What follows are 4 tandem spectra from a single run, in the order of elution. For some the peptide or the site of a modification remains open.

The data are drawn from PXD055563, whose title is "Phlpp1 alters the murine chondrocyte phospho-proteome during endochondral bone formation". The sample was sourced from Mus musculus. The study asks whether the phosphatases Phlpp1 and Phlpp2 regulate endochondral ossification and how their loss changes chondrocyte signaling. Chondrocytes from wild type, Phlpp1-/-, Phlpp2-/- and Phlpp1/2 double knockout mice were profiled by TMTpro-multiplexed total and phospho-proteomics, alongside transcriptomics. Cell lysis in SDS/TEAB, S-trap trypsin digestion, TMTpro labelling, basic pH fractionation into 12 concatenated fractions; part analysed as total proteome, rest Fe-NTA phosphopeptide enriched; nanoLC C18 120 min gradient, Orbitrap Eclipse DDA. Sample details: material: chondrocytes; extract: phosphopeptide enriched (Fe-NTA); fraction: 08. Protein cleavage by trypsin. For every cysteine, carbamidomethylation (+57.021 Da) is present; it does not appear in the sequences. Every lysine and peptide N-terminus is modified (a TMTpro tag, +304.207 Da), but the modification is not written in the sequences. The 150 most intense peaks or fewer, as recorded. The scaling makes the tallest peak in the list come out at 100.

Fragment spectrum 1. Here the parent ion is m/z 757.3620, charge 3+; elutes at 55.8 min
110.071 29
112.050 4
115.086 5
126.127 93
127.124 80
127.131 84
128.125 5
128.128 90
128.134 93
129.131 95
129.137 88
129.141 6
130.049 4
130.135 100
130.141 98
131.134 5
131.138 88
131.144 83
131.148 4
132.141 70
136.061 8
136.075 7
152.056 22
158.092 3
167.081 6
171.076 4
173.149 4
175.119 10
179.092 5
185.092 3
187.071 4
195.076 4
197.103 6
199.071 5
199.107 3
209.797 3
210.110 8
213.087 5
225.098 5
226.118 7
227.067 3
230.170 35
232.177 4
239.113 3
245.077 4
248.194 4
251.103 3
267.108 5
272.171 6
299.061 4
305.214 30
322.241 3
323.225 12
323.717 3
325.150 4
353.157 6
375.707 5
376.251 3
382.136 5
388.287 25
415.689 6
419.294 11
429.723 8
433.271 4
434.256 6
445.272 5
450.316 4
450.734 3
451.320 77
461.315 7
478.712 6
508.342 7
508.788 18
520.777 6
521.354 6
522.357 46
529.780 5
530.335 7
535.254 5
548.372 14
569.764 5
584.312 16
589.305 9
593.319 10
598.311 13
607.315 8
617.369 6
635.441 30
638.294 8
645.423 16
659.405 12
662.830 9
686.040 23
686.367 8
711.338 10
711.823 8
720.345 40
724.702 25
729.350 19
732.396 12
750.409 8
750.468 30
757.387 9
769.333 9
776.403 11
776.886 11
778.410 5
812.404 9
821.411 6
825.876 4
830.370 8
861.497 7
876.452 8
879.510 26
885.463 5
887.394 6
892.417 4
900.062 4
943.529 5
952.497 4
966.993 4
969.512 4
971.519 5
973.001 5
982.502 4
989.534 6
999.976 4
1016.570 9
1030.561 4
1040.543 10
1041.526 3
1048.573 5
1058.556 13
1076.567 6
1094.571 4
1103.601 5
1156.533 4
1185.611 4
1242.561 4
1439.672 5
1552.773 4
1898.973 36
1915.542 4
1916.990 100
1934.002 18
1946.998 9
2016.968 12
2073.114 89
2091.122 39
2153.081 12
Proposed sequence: RS(+79.97)SDGS(+79.97)LSHEDLAK (65%); else RSS(+79.97)DGS(+79.97)LSHEDLAK (25%)
The fragments leave the site open.
From protein: Liprin-alpha 1 (Ppfia1, B8QI33)
Species: Mus musculus
Labelled peaks for the first candidate: 110.07 Imm-H, 126.13 reporter, 127.12 reporter, 127.13 reporter, 128.13 reporter, 128.13 reporter, 128.13 reporter, 129.13 reporter, 129.14 reporter, 129.14 reporter, 130.14 reporter, 130.14 reporter, 131.13 reporter, 131.14 reporter, 131.14 reporter, 131.15 reporter, 132.14 reporter, 305.21 cleaved tag, 382.14 HED internal, 415.69 b(4)++, 451.32 y(1), 461.32 b(1), 478.71 b(6)-H3PO4++, 508.79 y(6)++, 522.36 y(2), 530.34 b(2)-H3PO4, 535.25 b(7)-H3PO4++, 617.37 b(3)-H3PO4, 635.44 y(3), 711.82 b(10)-H3PO4++, 724.70 p-H3PO4+++, 732.40 b(4)-H3PO4, 750.47 y(4), 769.33 b(11)-H3PO4++, 825.88 b(12)-H3PO4++, 830.37 b(4), 861.50 y(5)-H2O, 879.51 y(5), 887.39 b(5), 1016.57 y(6), 1103.60 y(7), 1156.53 b(8)-H3PO4

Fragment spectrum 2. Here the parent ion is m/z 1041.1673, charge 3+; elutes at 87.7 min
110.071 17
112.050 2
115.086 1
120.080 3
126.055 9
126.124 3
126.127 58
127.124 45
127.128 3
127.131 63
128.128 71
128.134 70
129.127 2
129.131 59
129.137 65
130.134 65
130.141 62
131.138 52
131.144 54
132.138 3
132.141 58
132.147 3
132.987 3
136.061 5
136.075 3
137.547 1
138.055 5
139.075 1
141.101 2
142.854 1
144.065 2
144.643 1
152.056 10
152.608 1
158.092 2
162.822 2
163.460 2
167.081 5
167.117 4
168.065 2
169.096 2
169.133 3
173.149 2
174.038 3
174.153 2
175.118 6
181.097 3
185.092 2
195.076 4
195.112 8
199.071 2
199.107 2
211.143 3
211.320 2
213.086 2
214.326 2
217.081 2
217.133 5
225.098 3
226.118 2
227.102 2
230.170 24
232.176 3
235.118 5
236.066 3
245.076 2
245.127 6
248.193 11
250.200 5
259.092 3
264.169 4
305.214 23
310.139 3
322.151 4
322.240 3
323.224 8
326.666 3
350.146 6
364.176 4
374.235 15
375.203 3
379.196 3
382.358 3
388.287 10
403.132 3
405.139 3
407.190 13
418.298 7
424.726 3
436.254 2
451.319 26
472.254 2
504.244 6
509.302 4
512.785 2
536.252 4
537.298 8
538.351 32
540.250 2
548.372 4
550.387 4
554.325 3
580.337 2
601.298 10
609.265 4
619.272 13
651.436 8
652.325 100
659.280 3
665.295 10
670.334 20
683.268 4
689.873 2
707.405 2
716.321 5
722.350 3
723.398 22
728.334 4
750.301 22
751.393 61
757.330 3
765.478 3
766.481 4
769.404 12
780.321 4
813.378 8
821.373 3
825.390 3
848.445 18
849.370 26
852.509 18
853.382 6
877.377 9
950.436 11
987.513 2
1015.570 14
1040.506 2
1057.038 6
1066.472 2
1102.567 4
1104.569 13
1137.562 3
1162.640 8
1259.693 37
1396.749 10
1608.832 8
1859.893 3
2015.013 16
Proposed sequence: S(+79.97)YDVPPPPM(+15.99)EPDHPFYSNISK (99%)
Intensity explained: 75%
Bond coverage: 12 of 20
From protein: Phosphoglycerate mutase 1 (Pgam1, Q9DBJ1)
Species: Mus musculus
Labelled peaks: 110.07 Imm-H, 120.08 Imm-F, 126.12 reporter, 126.13 reporter, 127.12 reporter, 127.13 reporter, 127.13 reporter, 128.13 reporter, 128.13 reporter, 129.13 reporter, 129.13 reporter, 129.14 reporter, 130.13 reporter, 130.14 reporter, 131.14 reporter, 131.14 reporter, 132.14 reporter, 132.14 reporter, 132.15 reporter, 136.08 Imm-Y, 167.12 PP-CO internal, 185.09 PD-CO internal, 195.11 PP internal, 199.11 EP-CO internal, 213.09 PD internal, 217.13 PF-CO internal, 227.10 EP internal, 235.12 HP internal, 245.13 PF internal, 305.21 cleaved tag, 350.15 PDH internal, 374.24 y(4)-H2O++, 451.32 y(1), 536.25 PPPPM(+15.99) internal, 537.30 b(2)-H3PO4, 538.35 y(2), 609.27 PFYSN internal, 651.44 y(3), 652.33 b(3)-H3PO4, 665.30 PPPPM(+15.99)E internal, 683.27 PPM(+15.99)EPD internal, 689.87 y(9)-H2O++, 722.35 PFYSNI internal, 750.30 b(3), 751.39 b(4)-H3PO4, 757.33 PDHPFY internal, 765.48 y(4), 821.37 a(4), 848.45 b(5)-H3PO4, 849.37 b(4), 852.51 y(5), 1015.57 y(6), 1162.64 y(7), 1259.69 y(8), 1396.75 y(9), 1608.83 y(11), 2015.01 y(15)-CH4SO

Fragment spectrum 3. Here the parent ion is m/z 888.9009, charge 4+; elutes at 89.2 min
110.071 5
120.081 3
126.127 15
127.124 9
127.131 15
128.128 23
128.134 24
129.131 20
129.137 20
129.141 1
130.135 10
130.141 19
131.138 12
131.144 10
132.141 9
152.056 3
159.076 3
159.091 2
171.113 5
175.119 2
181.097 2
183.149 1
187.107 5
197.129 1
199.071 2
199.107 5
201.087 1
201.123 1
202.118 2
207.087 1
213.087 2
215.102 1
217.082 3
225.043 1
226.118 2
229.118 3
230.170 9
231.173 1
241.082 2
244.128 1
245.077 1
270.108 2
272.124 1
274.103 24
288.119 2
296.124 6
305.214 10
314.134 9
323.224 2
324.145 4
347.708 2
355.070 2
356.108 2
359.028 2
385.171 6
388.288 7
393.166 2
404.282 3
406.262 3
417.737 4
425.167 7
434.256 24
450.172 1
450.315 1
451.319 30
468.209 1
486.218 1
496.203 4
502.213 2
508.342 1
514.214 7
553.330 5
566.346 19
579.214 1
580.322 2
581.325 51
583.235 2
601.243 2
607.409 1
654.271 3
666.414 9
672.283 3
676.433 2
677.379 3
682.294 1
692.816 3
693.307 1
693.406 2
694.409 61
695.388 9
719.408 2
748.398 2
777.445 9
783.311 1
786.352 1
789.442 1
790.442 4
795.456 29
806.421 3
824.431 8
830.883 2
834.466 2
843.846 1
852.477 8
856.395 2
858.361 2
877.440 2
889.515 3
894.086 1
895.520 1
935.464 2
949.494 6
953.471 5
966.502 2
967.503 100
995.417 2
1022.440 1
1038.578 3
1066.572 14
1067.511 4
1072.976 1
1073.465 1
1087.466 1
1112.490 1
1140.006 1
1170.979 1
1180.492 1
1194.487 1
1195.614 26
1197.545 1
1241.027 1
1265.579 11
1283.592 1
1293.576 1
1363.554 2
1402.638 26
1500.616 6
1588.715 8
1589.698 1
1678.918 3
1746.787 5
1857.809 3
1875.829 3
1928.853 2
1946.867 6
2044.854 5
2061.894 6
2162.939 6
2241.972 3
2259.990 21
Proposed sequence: EFITGDVEPTDAESAWHS(+79.97)ENEEEDK (99%)
Intensity explained: 85%
Bond coverage: 18 of 24
From protein: Nucleosome assembly protein 1-like 4 (Nap1l4, Q78ZA7)
Species: Mus musculus
Labelled peaks: 110.07 Imm-H, 120.08 Imm-F, 126.13 reporter, 127.12 reporter, 127.13 reporter, 128.13 reporter, 128.13 reporter, 129.13 reporter, 129.14 reporter, 129.14 reporter, 130.14 reporter, 130.14 reporter, 131.14 reporter, 131.14 reporter, 132.14 reporter, 159.08 TG internal, 159.09 Imm-W, 171.11 PT-CO internal, 181.10 PT-H2O internal, 187.11 DV-CO internal, 199.07 TD-H2O internal, 199.11 PT internal, 201.09 AE internal, 201.12 VE-CO internal, 215.10 DV internal, 217.08 TD internal, 229.12 VE internal, 245.08 ED internal, 270.11 TDA-H2O internal, 272.12 GDV internal, 274.10 TGD internal, 288.12 TDA internal, 296.12 PTD-H2O internal, 305.21 cleaved tag, 314.13 PTD internal, 324.15 WH internal, 385.17 PTDA internal, 406.26 a(1), 434.26 b(1), 451.32 y(1), 514.21 PTDAE internal, 553.33 a(2), 566.35 y(2), 581.33 b(2), 601.24 PTDAES internal, 666.41 a(3), 677.38 y(3)-H2O, 694.41 b(3), 695.39 y(3), 777.45 b(4)-H2O, 795.46 b(4), 806.42 y(4)-H2O, 824.43 y(4), 834.47 b(5)-H2O, 843.85 y(10)++, 852.48 b(5), 935.46 y(5)-H2O, 949.49 b(6)-H2O, 953.47 y(5), 967.50 b(6), 1038.58 a(7), 1066.57 b(7), 1067.51 y(6), 1170.98 y(17)-NH3++, 1195.61 b(8), 1265.58 y(8)-H3PO4, 1363.55 y(8), 1402.64 y(9)-H3PO4, 1500.62 y(9), 1588.72 y(10)-H3PO4, 1746.79 y(12)-H3PO4, 1875.83 y(13)-H3PO4, 1946.87 y(14)-H3PO4, 2044.85 y(14), 2061.89 y(15)-H3PO4, 2162.94 y(16)-H3PO4, 2259.99 y(17)-H3PO4

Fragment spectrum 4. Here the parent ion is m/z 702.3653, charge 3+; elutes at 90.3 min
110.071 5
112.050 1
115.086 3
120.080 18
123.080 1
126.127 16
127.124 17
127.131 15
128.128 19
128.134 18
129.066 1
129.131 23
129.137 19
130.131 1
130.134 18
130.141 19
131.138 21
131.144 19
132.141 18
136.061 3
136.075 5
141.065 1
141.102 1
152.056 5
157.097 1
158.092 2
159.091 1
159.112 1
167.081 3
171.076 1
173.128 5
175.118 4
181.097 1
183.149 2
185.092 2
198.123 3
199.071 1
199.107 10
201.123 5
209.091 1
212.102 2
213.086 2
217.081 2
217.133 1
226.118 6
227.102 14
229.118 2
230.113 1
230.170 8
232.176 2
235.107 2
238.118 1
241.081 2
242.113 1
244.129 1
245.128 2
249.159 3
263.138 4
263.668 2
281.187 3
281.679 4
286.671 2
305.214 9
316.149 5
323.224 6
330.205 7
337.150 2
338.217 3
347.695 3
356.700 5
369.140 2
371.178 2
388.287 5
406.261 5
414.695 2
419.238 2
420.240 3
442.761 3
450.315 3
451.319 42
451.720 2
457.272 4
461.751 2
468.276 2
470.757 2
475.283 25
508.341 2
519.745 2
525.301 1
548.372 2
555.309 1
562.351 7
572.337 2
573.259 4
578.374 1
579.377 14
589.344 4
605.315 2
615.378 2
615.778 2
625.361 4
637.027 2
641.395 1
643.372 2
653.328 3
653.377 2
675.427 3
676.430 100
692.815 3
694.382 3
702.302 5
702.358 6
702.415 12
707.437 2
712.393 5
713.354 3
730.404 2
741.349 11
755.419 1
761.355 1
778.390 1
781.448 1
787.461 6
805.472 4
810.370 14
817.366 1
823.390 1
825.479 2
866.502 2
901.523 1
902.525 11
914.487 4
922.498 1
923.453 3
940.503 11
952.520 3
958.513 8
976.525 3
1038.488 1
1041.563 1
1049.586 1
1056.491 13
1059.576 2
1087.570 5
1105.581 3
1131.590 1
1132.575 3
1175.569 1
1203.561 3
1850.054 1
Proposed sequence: TS(+79.97)PASLDFPEPQK (99%)
Intensity explained: 71%
Bond coverage: 9 of 12
From protein: Chromosome alignment-maintaining phosphoprotein 1 (Champ1, Q8K327)
Species: Mus musculus
Labelled peaks: 120.08 Imm-F, 126.13 reporter, 127.12 reporter, 127.13 reporter, 128.13 reporter, 128.13 reporter, 129.13 reporter, 129.14 reporter, 130.13 reporter, 130.13 reporter, 130.14 reporter, 131.14 reporter, 131.14 reporter, 132.14 reporter, 173.13 SL-CO internal, 198.12 PQ-CO internal, 199.11 PE-CO internal, 201.12 SL internal, 209.09 PE-H2O internal, 217.13 FP-CO internal, 226.12 PQ internal, 227.10 PE internal, 229.12 LD internal, 245.13 FP internal, 281.68 y(2)-NH3++, 305.21 cleaved tag, 316.15 SLD internal, 330.21 y(3)-NH3++, 406.26 b(1), 442.76 y(5)-H2O++, 451.32 y(1), 475.28 b(2)-H3PO4, 525.30 y(6)++, 562.35 y(2)-NH3, 572.34 b(3)-H3PO4, 573.26 b(2), 579.38 y(2), 643.37 b(4)-H3PO4, 676.43 y(3), 713.35 a(4), 730.40 b(5)-H3PO4, 741.35 b(4), 787.46 y(4)-H2O, 805.47 y(4), 810.37 b(5)-H2O, 902.53 y(5), 923.45 b(6)-H2O, 958.51 b(7)-H3PO4, 1038.49 b(7)-H2O, 1049.59 y(6), 1056.49 b(7), 1105.58 b(8)-H3PO4, 1175.57 a(8), 1203.56 b(8)